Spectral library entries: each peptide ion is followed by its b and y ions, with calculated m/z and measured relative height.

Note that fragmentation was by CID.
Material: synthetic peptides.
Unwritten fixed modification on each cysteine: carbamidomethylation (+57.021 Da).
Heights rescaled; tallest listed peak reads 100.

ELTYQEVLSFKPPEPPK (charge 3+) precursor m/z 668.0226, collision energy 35
```text
243.134[4] [b2+]
244.166[2] [y2+]
284.160[1] [y5++]
332.687[8] [y6++]
341.218[13] [y3+]
344.182[2] [b3+]
396.734[8] [y7++]
470.261[6] [y4+]
470.269[6] [y8++]
507.245[4] [b4+]
513.785[67] [y9++]
567.314[6] [y5+]
570.327[36] [y10++]
619.861[24] [y11++]
635.304[3] [b5+]
664.366[1] [y6+]
684.382[65] [y12++]
718.377[4] [b12++]
748.411[100] [y13++]
764.346[3] [b6+]
792.461[2] [y7+]
829.943[88] [y14++]
831.425[17] [b14++]
863.415[3] [b7+]
879.951[6] [b15++]
880.467[86] [y15++]
928.477[2] [b16++]
937.009[5] [y16++]
939.530[1] [y8+]
976.499[2] [b8+]
1026.562[2] [y9+]
1063.531[1] [b9+]
1139.646[1] [y10+]
1210.599[1] [b10+]
1238.714[1] [y11+]
1338.694[1] [b11+]
```

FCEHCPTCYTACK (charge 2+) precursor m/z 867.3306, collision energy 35
```text
307.143[10] [y2+]
308.106[4] [b2+]
378.181[6] [y3+]
416.149[1] [b6++]
437.149[4] [b3+]
452.189[1] [y7++]
479.228[9] [y4+]
500.715[1] [y8++]
574.208[17] [b4+]
580.730[2] [y9++]
628.220[1] [b9++]
642.292[10] [y5+]
649.260[22] [y10++]
678.744[1] [b10++]
713.781[8] [y11++]
714.263[8] [b11++]
734.238[49] [b5+]
793.796[13] [y12++]
794.278[13] [b12++]
802.322[9] [y6+]
831.291[2] [b6+]
903.370[4] [y7+]
932.339[4] [b7+]
1000.423[100] [y8+]
1092.370[7] [b8+]
1160.453[51] [y9+]
1255.433[12] [b9+]
1297.512[14] [y10+]
1356.481[6] [b10+]
1426.555[6] [y11+]
1427.518[18] [b11+]
1587.548[4] [b12+]
```

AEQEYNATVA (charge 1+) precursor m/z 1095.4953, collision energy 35
```text
329.146[1] [b3+]
458.188[1] [b4+]
475.251[2] [y5+]
621.251[3] [b5+]
638.314[1] [y6+]
735.294[5] [b6+]
767.357[1] [y7+]
806.332[21] [b7+]
895.416[3] [y8+]
907.379[25] [b8+]
1006.448[100] [b9+]
```

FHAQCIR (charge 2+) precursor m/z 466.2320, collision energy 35
```text
175.119[7] [y1+]
285.135[65] [b2+]
288.203[2] [y2+]
322.634[2] [b5++]
324.168[1] [y5++]
356.172[15] [b3+]
379.176[2] [b6++]
392.698[40] [y6++]
448.234[58] [y3+]
484.230[17] [b4+]
576.292[27] [y4+]
644.261[1] [b5+]
647.329[100] [y5+]
757.345[7] [b6+]
784.388[3] [y6+]
```

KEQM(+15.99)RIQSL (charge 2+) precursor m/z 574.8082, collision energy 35
```text
219.134[14] [y2+]
258.145[15] [b2+]
267.123[1] [b4++]
345.174[4] [b5++]
347.193[9] [y3+]
382.210[1] [y6++]
386.203[4] [b3+]
401.716[10] [b6++]
446.239[4] [y7++]
460.277[10] [y4+]
465.745[100] [b7++]
509.261[51] [b8++]
533.239[4] [b4+]
616.378[21] [y5+]
689.340[13] [b5+]
763.413[22] [y6+]
802.424[39] [b6+]
891.472[68] [y7+]
930.483[8] [b7+]
1017.515[1] [b8+]
1020.514[95] [y8+]
```

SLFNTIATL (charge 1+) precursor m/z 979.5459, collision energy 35
```text
304.187[1] [y3+]
348.192[1] [b3+]
417.271[2] [y4+]
462.235[7] [b4+]
518.318[7] [y5+]
563.282[19] [b5+]
632.361[16] [y6+]
676.366[84] [b6+]
747.404[75] [b7+]
779.430[97] [y7+]
848.451[100] [b8+]
892.514[1] [y8+]
```

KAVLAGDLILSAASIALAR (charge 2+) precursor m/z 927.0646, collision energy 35
```text
299.208[2] [b3+]
359.240[2] [y3+]
412.292[7] [b4+]
430.253[9] [y9++]
430.277[9] [y4+]
441.276[2] [b9++]
483.329[14] [b5+]
540.350[6] [b6+]
541.334[2] [b11++]
543.338[8] [y11++]
543.361[8] [y5+]
612.372[3] [b13++]
630.393[17] [y6+]
655.377[22] [b7+]
657.393[3] [y13++]
701.430[29] [y7+]
712.430[3] [b15++]
721.422[2] [y15++]
768.461[27] [b8+]
772.468[33] [y8+]
777.964[5] [y16++]
804.490[5] [b17++]
827.499[4] [y17++]
859.500[71] [y9+]
881.545[53] [b9+]
972.584[100] [y10+]
994.630[40] [b10+]
1081.662[18] [b11+]
1085.668[59] [y11+]
1152.699[14] [b12+]
1198.752[46] [y12+]
1223.736[11] [b13+]
1310.768[6] [b14+]
1313.779[17] [y13+]
1370.800[66] [y14+]
1423.852[10] [b15+]
1441.837[38] [y15+]
1494.889[4] [b16+]
1554.921[17] [y16+]
1607.973[2] [b17+]
1653.990[4] [y17+]
1679.010[3] [b18+]
1725.027[4] [y18+]
```

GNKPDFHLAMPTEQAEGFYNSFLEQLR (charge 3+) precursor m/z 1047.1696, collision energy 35
```text
300.167[1] [b3+]
330.161[1] [b6++]
397.219[1] [b4+]
398.690[1] [b7++]
403.232[1] [y6++]
416.262[8] [y3+]
455.233[1] [b8++]
490.751[2] [b9++]
503.769[1] [y8++]
512.246[6] [b5+]
545.304[15] [y4+]
556.271[3] [b10++]
585.301[1] [y9++]
655.322[2] [b12++]
658.388[21] [y5+]
659.315[7] [b6+]
687.346[1] [y11++]
719.843[5] [b13++]
783.872[15] [b14++]
787.386[5] [y13++]
796.374[6] [b7+]
805.457[21] [y6+]
819.391[33] [b15++]
851.415[4] [y14++]
883.912[65] [b16++]
892.489[29] [y7+]
909.458[14] [b8+]
912.423[26] [b17++]
915.936[2] [y15++]
980.495[21] [b9+]
985.957[74] [b18++]
1006.532[72] [y8+]
1014.987[100] [y17++]
1067.489[32] [b19++]
1080.507[22] [y18++]
1111.535[64] [b10+]
1116.026[7] [y19++]
1124.510[27] [b20++]
1168.026[19] [b21++]
1169.595[62] [y9+]
1172.568[7] [y20++]
1208.588[1] [b11+]
1241.560[18] [b22++]
1298.102[33] [b23++]
1309.636[3] [b12+]
1316.663[20] [y10+]
1362.624[25] [b24++]
1373.685[64] [y11+]
1420.671[38] [y24++]
1426.653[14] [b25++]
1438.678[7] [b13+]
1483.195[21] [b26++]
1502.727[29] [y12+]
1541.740[1] [y26++]
1566.737[3] [b14+]
1573.765[15] [y13+]
1637.774[4] [b15+]
1701.823[5] [y14+]
1766.817[2] [b16+]
1823.838[1] [b17+]
1830.866[1] [y15+]
1931.913[1] [y16+]
1970.906[1] [b18+]
```

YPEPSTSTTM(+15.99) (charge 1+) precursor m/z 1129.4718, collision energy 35
```text
368.149[2] [y3+]
390.166[4] [b3+]
455.181[2] [y4+]
487.219[1] [b4+]
556.228[8] [y5+]
574.251[9] [b5+]
643.260[2] [y6+]
675.298[13] [b6+]
740.313[100] [y7+]
762.330[9] [b7+]
863.378[11] [b8+]
869.356[6] [y8+]
964.426[24] [b9+]
966.408[13] [y9+]
```

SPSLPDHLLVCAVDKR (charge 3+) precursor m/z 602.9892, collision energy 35
```text
175.119[2] [y1+]
185.092[3] [b2+]
209.624[1] [y3++]
259.158[1] [y4++]
272.124[3] [b3+]
294.677[1] [y5++]
303.214[27] [y2+]
374.692[2] [y6++]
385.208[5] [b4+]
418.241[2] [y3+]
424.219[2] [b8++]
424.226[2] [y7++]
480.761[2] [b9++]
480.768[2] [y8++]
482.261[1] [b5+]
517.309[2] [y4+]
530.295[1] [b10++]
537.310[2] [y9++]
588.346[3] [y5+]
597.288[10] [b6+]
605.840[1] [y10++]
645.829[4] [b12++]
663.353[2] [y11++]
695.363[3] [b13++]
711.880[100] [y12++]
734.347[1] [b7+]
748.377[4] [y6+]
752.877[23] [b14++]
768.422[18] [y13++]
811.938[39] [y14++]
847.431[3] [b8+]
847.445[3] [y7+]
860.464[1] [y15++]
960.515[2] [b9+]
960.530[2] [y8+]
1059.583[3] [b10+]
1073.614[1] [y9+]
1219.614[1] [b11+]
1290.651[1] [b12+]
1389.719[1] [b13+]
1422.752[1] [y12+]
```

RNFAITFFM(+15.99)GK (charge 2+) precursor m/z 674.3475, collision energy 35
```text
204.134[13] [y2+]
271.151[19] [b2+]
323.157[2] [y5++]
351.170[22] [y3+]
352.198[8] [b6++]
418.220[23] [b3+]
425.732[5] [b7++]
430.223[15] [y7++]
465.741[3] [y8++]
489.257[21] [b4+]
498.238[36] [y4+]
499.266[17] [b8++]
539.276[25] [y9++]
572.784[9] [b9++]
596.297[12] [y10++]
601.295[71] [b10++]
602.341[100] [b5+]
645.307[74] [y5+]
703.389[36] [b6+]
746.354[54] [y6+]
850.457[82] [b7+]
859.438[13] [y7+]
930.475[8] [y8+]
997.525[80] [b8+]
1077.544[6] [y9+]
1144.561[42] [b9+]
1191.587[22] [y10+]
1201.582[19] [b10+]
```

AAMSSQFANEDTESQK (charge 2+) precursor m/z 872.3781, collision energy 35
```text
274.122[1] [b3+]
275.171[1] [y2+]
361.154[5] [b4+]
362.203[29] [y3+]
448.186[3] [b5+]
491.246[11] [y4+]
511.225[1] [y9++]
576.245[16] [b6+]
584.759[1] [y10++]
592.294[25] [y5+]
648.789[2] [y11++]
692.305[4] [y12++]
707.321[43] [y6+]
723.313[27] [b7+]
735.821[20] [y13++]
794.350[26] [b8+]
801.341[41] [y14++]
836.363[35] [y7+]
908.393[9] [b9+]
950.406[85] [y8+]
1021.443[100] [y9+]
1037.436[21] [b10+]
1152.463[16] [b11+]
1168.512[100] [y10+]
1253.510[8] [b12+]
1296.570[21] [y11+]
1382.553[22] [b13+]
1383.602[32] [y12+]
1469.585[6] [b14+]
1470.634[13] [y13+]
1597.643[7] [b15+]
1601.675[1] [y14+]
```